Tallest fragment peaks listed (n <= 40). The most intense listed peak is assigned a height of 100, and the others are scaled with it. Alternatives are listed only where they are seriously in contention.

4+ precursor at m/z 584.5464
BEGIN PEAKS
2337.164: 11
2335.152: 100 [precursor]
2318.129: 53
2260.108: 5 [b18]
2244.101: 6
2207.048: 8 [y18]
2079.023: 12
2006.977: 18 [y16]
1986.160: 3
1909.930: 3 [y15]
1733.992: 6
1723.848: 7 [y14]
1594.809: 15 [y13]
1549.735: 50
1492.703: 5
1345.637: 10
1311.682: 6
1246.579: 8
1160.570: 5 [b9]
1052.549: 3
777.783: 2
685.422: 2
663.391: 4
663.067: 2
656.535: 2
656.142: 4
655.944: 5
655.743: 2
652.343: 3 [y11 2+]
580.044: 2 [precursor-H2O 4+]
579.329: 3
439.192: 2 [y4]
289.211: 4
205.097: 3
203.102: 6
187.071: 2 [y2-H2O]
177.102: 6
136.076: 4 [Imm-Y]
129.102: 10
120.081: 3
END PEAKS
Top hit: KEAPWEYQKRPLPSWPHEG, 99%
Explained intensity: 43% | Source protein: Multidrug resistance-associated protein 4 (LOC515333, G3MW12) | Position in protein: 984-1002 | Taxon: Bos taurus | Precursor neutral mass: 2334.156 Da | Residues the ladder does not order: E2-A3, Y7-Q8, R10-W15, P16-E18

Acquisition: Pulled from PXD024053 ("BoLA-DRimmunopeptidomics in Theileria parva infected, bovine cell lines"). The sample originates from Bos taurus. No enzymatic digestion preceded the measurement of these peptides.